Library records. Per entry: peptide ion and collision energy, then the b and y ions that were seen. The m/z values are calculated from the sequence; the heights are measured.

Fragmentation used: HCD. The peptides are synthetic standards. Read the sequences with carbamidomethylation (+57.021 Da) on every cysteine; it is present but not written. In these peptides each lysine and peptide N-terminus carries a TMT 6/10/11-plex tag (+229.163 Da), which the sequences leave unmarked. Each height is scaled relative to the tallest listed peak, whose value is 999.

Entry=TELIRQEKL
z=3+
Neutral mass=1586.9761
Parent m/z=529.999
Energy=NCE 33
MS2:
132.102 ... 70 = y1
245.184 ... 30 = y2++
331.218 ... 120 = b1
373.734 ... 50 = y4++
421.768 ... 649 = b5++
451.785 ... 120 = y5++
460.260 ... 609 = b2
485.798 ... 90 = b6++
489.360 ... 619 = y2
508.327 ... 140 = y6++
550.319 ... 370 = b7++
564.869 ... 749 = y7++
573.345 ... 999 = b3
618.402 ... 300 = y3
629.390 ... 200 = y8++
686.429 ... 330 = b4
746.461 ... 360 = y4

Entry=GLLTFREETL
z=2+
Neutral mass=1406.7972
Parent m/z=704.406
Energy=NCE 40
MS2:
132.102 ... 226 = y1
233.150 ... 360 = y2
287.192 ... 613 = b1
400.276 ... 932 = b2
459.292 ... 266 = b6++
513.360 ... 999 = b3
523.813 ... 80 = b7++
588.335 ... 293 = b8++
614.407 ... 986 = b4
638.859 ... 80 = b9++
647.336 ... 160 = y5
761.476 ... 400 = b5
794.404 ... 146 = y6
895.452 ... 186 = y7
1008.536 ... 160 = y8

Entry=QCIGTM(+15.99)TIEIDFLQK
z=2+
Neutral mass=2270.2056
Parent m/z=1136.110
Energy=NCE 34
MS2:
358.229 ... 579 = b1
376.276 ... 946 = y1
504.334 ... 579 = y2
518.259 ... 683 = b2
617.418 ... 315 = y3
631.344 ... 526 = b3
688.365 ... 263 = b4
764.487 ... 999 = y4
789.413 ... 368 = b5
879.514 ... 421 = y5
936.448 ... 105 = b6
992.598 ... 263 = y6
1037.496 ... 105 = b7
1121.640 ... 315 = y7
1234.724 ... 158 = y8
1279.622 ... 53 = b9
1335.772 ... 105 = y9
1507.733 ... 53 = b11
1640.877 ... 53 = y12